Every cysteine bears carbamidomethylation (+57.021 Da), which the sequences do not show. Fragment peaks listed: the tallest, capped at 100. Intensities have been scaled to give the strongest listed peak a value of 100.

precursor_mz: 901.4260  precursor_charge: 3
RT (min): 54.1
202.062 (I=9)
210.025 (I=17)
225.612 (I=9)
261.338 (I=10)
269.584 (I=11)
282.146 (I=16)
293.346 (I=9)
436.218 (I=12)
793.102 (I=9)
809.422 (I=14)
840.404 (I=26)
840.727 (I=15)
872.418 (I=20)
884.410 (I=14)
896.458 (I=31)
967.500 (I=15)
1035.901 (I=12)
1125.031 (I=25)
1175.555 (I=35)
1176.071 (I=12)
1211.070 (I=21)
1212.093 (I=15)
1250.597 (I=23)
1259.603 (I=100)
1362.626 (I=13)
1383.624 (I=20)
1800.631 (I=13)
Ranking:
1. SPPATGSAYGSSQKEESAASGGAAYSKR (prob. 90%)
Modified residues: none; Precursor error: -0.7 ppm; Explained intensity: 59%; Bonds covered: 8 of 27; Protein match: Thyroid hormone receptor-associated protein 3 (Thrap3, Q569Z6); Residues: 320-347; Species: Mus musculus; Observed mass: 2701.256 Da; Stretches of unproven order: G6-A18, G21-R28
Marked peaks: [(1259.603, "y26^2"), (1175.555, "y24^2"), (896.458, "y9"), (1125.031, "y23^2"), (1250.597, "y26-H2O^2"), (1211.070, "y25^2"), (872.418, "y27^3"), (282.146, "b3"), (967.500, "y10"), (809.422, "y8"), (436.218, "b5-H2O")]

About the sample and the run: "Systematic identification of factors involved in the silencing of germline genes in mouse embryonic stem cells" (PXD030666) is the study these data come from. Organism(s): Mus musculus. Sample details: material: embryonic stem cells; genotype: Usp7 knockout; treatment: anti-USP7 immunoprecipitation; extract: USP7 immunoprecipitate. Protease used: trypsin. Note that the instrument was Q Exactive Plus.